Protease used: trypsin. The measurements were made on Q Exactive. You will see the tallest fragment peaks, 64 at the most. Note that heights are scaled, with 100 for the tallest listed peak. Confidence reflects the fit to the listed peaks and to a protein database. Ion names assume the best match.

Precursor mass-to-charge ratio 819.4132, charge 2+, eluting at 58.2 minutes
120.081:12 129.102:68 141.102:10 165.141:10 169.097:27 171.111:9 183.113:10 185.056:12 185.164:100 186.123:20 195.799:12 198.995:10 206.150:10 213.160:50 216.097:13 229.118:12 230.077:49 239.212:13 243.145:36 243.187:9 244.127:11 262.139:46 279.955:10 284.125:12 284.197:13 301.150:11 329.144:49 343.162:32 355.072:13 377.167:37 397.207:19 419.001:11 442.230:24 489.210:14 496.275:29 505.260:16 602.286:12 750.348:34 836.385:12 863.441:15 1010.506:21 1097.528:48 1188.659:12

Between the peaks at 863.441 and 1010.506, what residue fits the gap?
Between the peaks lies a gap of 147.065, matching phenylalanine (F), for which the residue mass is 147.068.

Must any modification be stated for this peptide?
No, nothing to report.

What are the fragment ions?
{"185.164": "a2", "129.102": "y1-H2O", "213.160": "b2", "329.144": "internal-DNV", "230.077": "internal-DN", "1097.528": "y9", "262.139": "y2", "377.167": "y3", "243.145": "internal-NK", "750.348": "y6", "343.162": "internal-LDN", "442.230": "b4", "1010.506": "y8", "505.260": "y4", "863.441": "y7", "489.210": "internal-MNKD", "602.286": "y5-NH3", "229.118": "internal-LD", "120.081": "F immonium", "301.150": "internal-NVS", "244.127": "y2-H2O"}

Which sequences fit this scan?
VLDNVSFIMNKDDK 99%

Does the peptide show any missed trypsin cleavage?
missed=1; after K11.